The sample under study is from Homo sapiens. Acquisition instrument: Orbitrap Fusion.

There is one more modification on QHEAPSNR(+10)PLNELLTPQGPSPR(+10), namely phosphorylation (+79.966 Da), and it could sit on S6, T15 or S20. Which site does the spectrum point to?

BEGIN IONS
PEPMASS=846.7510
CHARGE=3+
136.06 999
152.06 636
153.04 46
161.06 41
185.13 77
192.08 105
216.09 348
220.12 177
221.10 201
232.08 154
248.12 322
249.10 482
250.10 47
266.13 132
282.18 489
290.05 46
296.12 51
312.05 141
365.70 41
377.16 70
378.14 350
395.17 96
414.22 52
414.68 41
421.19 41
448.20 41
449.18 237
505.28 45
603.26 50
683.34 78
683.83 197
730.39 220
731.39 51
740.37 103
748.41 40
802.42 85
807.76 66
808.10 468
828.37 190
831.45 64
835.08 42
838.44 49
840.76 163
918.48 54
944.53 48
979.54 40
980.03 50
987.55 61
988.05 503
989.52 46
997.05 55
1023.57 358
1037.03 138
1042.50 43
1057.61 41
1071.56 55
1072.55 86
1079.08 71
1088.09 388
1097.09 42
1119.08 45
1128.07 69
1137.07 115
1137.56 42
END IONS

The modification must be on S20, not on T15, to fit y7²⁺ at 414.68, y5 at 603.26 and y7 at 828.37. Looking at y5 at 603.26, y7 at 828.37 and y9 at 1042.50, the match is with S20, not with S6. The location is S20: QHEAPSNR(+10)PLNELLTPQGPS(ph)PR(+10).

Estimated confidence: very high, 99%
Fragment ions: y1 (185.13) | y3-H2O²⁺ (216.09) | b2-H2O (248.12) | b2-NH3 (249.10) | b2-NH3+i (250.10) | b2 (266.13) | y2 (282.18) | y7-H3PO4²⁺ (365.70) | b3-H2O (377.16) | b3-NH3 (378.14) | b3 (395.17) | y7²⁺ (414.68) | b4-H2O (448.20) | y3 (449.18) | y5-H3PO4 (505.28) | y5 (603.26) | b12-H2O²⁺ (683.34) | b12-NH3²⁺ (683.83) | y7-H3PO4 (730.39) | y7-H3PO4+i (731.39) | b13-NH3²⁺ (740.37) | y7 (828.37) | y8-H3PO4 (831.45) | precursor-H2O³⁺ (840.76) | y9-H3PO4 (944.53) | y18-H3PO4²⁺ (988.05) | y19-H3PO4²⁺ (1023.57) | y18²⁺ (1037.03) | y9 (1042.50) | y10-H3PO4 (1057.61) | y19²⁺ (1072.55) | y20-H3PO4²⁺ (1088.09) | y20-H2O²⁺ (1128.07) | y20²⁺ (1137.07) | y10-H2O (1137.56)